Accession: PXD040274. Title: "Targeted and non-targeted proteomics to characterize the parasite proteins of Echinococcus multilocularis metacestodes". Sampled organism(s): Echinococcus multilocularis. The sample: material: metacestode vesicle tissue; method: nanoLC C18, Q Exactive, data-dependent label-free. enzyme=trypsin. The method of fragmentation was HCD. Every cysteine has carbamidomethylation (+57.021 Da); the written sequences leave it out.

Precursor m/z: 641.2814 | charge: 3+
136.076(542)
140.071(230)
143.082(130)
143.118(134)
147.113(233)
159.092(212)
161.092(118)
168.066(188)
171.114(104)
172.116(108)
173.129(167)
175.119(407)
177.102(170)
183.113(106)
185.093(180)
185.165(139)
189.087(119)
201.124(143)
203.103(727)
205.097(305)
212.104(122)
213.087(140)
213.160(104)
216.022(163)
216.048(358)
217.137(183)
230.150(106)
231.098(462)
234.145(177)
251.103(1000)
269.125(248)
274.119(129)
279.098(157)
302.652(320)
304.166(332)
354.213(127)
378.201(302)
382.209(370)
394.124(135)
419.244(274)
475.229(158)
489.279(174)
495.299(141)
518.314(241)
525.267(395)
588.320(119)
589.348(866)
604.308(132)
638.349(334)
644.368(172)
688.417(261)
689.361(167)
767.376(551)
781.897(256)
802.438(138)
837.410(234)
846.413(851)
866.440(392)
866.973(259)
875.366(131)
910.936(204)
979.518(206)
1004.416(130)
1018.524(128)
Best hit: DYDWKDSNMELFGSSK
Assignment confidence: 0.99
Alternative assignments: none
PTMs: none; Chemical formula: C84H120N20O30S; Monoisotopic mass: 1920.8200 Da; Intensity explained: 22%; Bond coverage: 8 of 15; Species: Echinococcus multilocularis; Neutral mass: 1920.822 Da; Order taken from the database: D1-Y2, W4-E10
Peak assignments: 147.113 y1 | 234.145 y2 | 161.092 y3^2 | 378.201 y4 | 525.267 y5 | 638.349 y6 | 279.098 b2 | 394.124 b3 | 251.103 a2 | 136.076 imm(Y) | 159.092 imm(W)
Apparently also in the isolation window: TEECDRLSNEVAVLMR [z=3] - 175.119 y1 | 231.098 b2 | 419.244 y3 | 518.314 y4 | 589.348 y5 | 688.417 y6